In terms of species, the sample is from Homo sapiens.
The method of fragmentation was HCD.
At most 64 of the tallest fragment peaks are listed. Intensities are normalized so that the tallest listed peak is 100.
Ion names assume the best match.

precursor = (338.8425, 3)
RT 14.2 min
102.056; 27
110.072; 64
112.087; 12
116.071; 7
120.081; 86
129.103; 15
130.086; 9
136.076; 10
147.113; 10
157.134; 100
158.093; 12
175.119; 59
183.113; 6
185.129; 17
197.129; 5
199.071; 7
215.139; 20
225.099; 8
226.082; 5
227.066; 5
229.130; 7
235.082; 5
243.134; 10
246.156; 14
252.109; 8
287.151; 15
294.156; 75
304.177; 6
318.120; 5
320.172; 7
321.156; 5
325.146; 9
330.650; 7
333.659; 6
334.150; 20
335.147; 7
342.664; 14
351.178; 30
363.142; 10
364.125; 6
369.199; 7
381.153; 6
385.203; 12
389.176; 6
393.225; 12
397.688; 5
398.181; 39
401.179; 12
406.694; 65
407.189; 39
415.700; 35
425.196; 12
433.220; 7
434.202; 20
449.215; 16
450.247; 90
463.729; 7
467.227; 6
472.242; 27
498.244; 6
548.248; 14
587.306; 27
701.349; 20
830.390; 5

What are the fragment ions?
175.119 -> y1 | 246.156 -> y2 | 393.225 -> y3 | 450.247 -> y4 | 587.306 -> y5 | 294.156 -> y5 2+ | 701.349 -> y6 | 351.178 -> y6 2+ | 830.390 -> y7 | 415.700 -> y7 2+ | 472.242 -> y8 2+ | 185.129 -> b2 | 158.093 -> y1-NH3 | 229.130 -> y2-NH3 | 433.220 -> y4-NH3 | 342.664 -> y6-NH3 2+ | 406.694 -> y7-H2O 2+ | 407.189 -> y7-NH3 2+ | 463.729 -> y8-NH3 2+ | 548.248 -> b5-NH3 | 157.134 -> a2 | 215.139 -> internal LE-CO | 243.134 -> internal LE | 252.109 -> internal NH | 363.142 -> internal ENH-H2O | 381.153 -> internal ENH | 102.056 -> imm. E | 110.072 -> imm. H | 112.087 -> imm. R-NH3 | 120.081 -> imm. F

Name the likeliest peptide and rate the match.
ALENHGFAR
Posterior probability: 0.99
Not ruled out: none

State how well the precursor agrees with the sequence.
The theoretical m/z is 338.8420, which gives an error of +1.4 ppm.

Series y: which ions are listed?
y1, y2, y3, y4, y5, y6, y7 and y8.

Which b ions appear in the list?
b2.